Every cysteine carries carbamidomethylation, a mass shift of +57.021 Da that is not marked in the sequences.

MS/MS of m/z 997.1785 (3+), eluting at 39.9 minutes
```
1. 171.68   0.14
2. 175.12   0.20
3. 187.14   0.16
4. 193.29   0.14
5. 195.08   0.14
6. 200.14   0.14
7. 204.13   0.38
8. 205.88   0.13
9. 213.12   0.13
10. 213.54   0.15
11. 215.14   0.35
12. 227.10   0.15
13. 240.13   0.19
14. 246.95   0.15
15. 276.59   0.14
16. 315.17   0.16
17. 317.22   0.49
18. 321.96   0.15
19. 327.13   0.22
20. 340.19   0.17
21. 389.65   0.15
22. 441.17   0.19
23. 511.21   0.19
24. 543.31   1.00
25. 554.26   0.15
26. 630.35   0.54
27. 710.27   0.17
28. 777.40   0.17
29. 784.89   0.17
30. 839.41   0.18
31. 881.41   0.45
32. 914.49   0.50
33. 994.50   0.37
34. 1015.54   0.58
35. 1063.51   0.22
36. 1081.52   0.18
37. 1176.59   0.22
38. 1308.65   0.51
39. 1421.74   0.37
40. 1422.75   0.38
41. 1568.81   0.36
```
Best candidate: GVTTNDGHVISINLPDNNLTGNISPEIGK 90%
Mods: none
Chemical formula: C127H209N37O46
Precursor mass error: -0.5 ppm
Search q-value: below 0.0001
Protein: Leucine-rich repeat-containing protein, typical subtype (Fjoh_3247, A5FEV4)
Species: Flavobacterium johnsoniae
Observed mass: 2988.514 Da
Residues whose order the peaks leave open: G1-V9, I12-N13, P15-L19, G21-I23, P25-E26, G28-K29
Fragment annotation: y2+ +GK = 204.13; y3+ +I = 317.22; y5+ +PE = 543.31; y6+ +S = 630.35; y9+ +GNI = 914.49; y10+ +T = 1015.54; y15+ = 1568.81; b9+ = 881.41; b10+ +I = 994.50; b11+ +S = 1081.52; b13+ +IN = 1308.65; b14+ +L = 1421.74; b3-H2O+ = 240.13; b11-H2O+ = 1063.51; b12-H2O+ = 1176.59; internal-LT-CO = 187.14; internal-LT = 215.14; internal-PE = 227.10; internal-SIN = 315.17; internal-PDN = 327.13; internal-PEI = 340.19; internal-PDNN = 441.17; internal-PDNNL = 554.26; b14+ isotope = 1422.75

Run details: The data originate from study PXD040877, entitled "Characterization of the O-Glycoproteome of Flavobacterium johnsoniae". The biological material was derived from Flavobacterium johnsoniae UW101. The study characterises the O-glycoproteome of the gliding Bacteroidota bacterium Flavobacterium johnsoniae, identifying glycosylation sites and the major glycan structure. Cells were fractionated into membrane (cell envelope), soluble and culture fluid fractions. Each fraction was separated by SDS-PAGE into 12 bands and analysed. The sample: strain: UW101; extract: SDS-PAGE gel bands, trypsin digest. The protein sample was treated with trypsin for digestion. Acquired on Orbitrap Fusion Lumos.